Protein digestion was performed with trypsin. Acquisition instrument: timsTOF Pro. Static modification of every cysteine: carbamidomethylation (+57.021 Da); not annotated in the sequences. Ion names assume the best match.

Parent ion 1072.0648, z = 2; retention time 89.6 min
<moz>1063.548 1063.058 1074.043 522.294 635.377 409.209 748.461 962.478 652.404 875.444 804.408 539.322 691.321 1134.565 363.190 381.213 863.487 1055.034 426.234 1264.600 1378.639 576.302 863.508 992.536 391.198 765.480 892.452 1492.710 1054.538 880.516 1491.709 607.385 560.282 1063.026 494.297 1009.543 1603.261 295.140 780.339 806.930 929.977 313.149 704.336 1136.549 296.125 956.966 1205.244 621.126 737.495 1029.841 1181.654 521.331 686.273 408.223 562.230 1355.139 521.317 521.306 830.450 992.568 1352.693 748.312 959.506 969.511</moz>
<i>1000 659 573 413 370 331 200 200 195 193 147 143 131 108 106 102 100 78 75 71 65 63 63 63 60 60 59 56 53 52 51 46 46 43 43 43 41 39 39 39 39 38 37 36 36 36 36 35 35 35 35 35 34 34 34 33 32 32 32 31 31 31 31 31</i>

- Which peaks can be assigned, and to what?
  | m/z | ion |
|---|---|
| 363.190 | y3 |
| 576.302 | y5 |
| 691.321 | y6 |
| 804.408 | y7 |
| 875.444 | y8 |
| 962.478 | y9 |
| 1134.565 | y11 |
| 1378.639 | y13 |
| 1491.709 | y14 |
| 959.506 | y18(2+) |
| 313.149 | b3 |
| 426.234 | b4 |
| 539.322 | b5 |
| 652.404 | b6 |
| 765.480 | b7 |
| 880.516 | b8 |
| 1009.543 | b9 |
| 1181.654 | b11 |
| 295.140 | b3-H2O |
| 296.125 | b3-NH3 |
| 408.223 | b4-H2O |
| 409.209 | b4-NH3 |
| 521.306 | b5-H2O |
| 522.294 | b5-NH3 |
| 635.377 | b6-NH3 |
| 748.461 | b7-NH3 |
| 863.487 | b8-NH3 |
| 992.536 | b9-NH3 |
| 737.495 | a7 |
| 1063.058 | precursor-H2O(2+) |
| 1063.548 | precursor-NH3(2+) |
| 1492.710 | y14 13C |

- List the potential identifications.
  QPSILLLDEATSALDNVSEK (confident, 99%)

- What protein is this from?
  Uncharacterized protein (EDS130_LOCUS43906, A0A815UJA4, Adineta ricciae), residues 619 to 638 (not unique: other genes encoding it, 61).

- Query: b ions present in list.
  b3, b4, b5, b6, b7, b8, b9 and b11.

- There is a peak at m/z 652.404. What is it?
  The m/z 652.404 peak is b6, meaning the first 6 residues (QPSILL), charge 1+.

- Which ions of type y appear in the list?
  y3, y5, y6, y7, y8, y9, y11, y13, y14 and y18.